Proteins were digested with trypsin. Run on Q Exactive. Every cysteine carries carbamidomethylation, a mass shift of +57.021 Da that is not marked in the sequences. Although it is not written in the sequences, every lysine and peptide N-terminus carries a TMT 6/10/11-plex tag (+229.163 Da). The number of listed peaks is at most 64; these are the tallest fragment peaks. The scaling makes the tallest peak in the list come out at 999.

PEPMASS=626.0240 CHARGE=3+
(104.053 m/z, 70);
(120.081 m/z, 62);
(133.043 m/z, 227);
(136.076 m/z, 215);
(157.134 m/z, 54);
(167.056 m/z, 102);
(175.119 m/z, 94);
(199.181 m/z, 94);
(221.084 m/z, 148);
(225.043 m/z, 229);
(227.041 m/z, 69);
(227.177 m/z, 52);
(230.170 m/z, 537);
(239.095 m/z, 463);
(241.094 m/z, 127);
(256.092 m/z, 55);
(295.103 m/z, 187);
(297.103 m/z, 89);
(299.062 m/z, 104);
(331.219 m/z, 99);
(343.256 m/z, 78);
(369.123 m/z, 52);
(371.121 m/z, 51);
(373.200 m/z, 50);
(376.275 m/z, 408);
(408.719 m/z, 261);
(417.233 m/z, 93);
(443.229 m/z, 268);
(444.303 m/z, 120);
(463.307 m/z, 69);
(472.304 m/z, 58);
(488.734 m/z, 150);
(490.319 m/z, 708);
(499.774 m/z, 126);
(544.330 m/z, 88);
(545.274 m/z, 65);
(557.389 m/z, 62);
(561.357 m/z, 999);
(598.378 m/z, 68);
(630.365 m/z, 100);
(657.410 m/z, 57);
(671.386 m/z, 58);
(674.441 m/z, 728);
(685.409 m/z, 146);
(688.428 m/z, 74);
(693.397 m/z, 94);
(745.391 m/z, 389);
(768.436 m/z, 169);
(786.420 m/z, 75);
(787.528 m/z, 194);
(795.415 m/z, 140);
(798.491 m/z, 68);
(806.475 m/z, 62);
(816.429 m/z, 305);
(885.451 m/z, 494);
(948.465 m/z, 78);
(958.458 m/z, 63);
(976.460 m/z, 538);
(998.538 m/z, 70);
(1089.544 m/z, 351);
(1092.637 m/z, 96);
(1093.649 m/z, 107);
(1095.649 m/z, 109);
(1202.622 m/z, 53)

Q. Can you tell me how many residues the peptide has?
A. Length: 13 residues.

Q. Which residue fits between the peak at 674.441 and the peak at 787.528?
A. Gap: 113.087 | Match: leucine or isoleucine (L/I) | Residue mass: 113.084

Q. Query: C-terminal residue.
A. It is lysine (K).

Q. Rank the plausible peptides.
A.
1. IESADACLILANK - 99%

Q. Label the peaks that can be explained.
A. y3 561.357; y4 674.441; y2 490.319; b7 976.460; cleaved tag 230.170; y1 376.275; b5 745.391; b8 1089.544; b6 816.429; C(cam) immonium 133.043; y5 787.528; a2 444.303; b4 630.365; internal-LI-CO 199.181; y3-NH3 544.330; a7 948.465; b1 343.256; b7-H2O 958.458; y4-NH3 657.410; b9 1202.622; internal-LI 227.177

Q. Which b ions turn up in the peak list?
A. b1, b4, b5, b6, b7, b8 and b9.

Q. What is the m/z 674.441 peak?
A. At m/z 674.441 the ion is y4, which denotes the last 4 residues (LANK), charge 1+.